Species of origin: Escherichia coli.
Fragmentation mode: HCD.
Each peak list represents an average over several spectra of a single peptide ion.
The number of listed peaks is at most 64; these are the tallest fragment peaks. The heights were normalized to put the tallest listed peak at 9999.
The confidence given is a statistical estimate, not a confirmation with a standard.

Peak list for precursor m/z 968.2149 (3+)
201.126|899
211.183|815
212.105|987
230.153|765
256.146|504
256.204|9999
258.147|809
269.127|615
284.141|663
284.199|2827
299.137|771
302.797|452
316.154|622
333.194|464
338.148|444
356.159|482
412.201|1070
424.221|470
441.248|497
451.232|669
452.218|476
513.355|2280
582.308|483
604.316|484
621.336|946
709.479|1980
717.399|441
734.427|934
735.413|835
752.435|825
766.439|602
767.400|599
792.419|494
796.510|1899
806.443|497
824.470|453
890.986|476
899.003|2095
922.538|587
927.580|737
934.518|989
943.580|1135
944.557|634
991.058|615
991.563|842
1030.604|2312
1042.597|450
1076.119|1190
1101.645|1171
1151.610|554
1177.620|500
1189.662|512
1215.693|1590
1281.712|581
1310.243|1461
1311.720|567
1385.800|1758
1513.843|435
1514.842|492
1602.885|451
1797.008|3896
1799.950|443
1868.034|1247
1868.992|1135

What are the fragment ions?
513.36 y4, 709.48 y6 +PV, 796.51 y7 +S, 943.58 y8 +F, 1030.60 y9 +S, 1101.65 y10 +A, 1215.69 y11 +N, 1385.80 y13 +GL, 1513.84 y14 +Q, 1797.01 y16 +PW, 899.00 y16++, 1868.03 y17 +A, 934.52 y17++, 991.06 y18++ +L, 1076.12 y20++ +GL, 1281.71 y24++, 1310.24 y25++ +G, 284.20 b2 +(cam)-LL, 752.44 b7, 922.54 b9 +GL, 621.34 b6-H2O, 734.43 b7-H2O, 735.41 b7-NH3, 792.42 b8-NH3, 256.20 a2, 201.13 internal SL, 212.11 internal PN, 256.15 internal PW-CO, 258.15 internal SLG, 269.13 internal GPN, 284.14 internal PW, 299.14 internal PNS, 356.16 internal GPNS, 412.20 internal PWQ, 582.31 internal PWQGL, 991.56 y18++ isotope, 1514.84 y14 isotope

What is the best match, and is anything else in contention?
(cam)-LLGPNSLGLLAPWQGLNASFSPVPIKR
Certainty: very strong

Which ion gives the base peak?
The m/z 256.204 peak is a2, meaning the first 2 residues (LL), charge 1+, minus CO.

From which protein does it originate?
Peptidyl-lysine N-acetyltransferase PatZ (patZ, P76594), residues 121 to 147.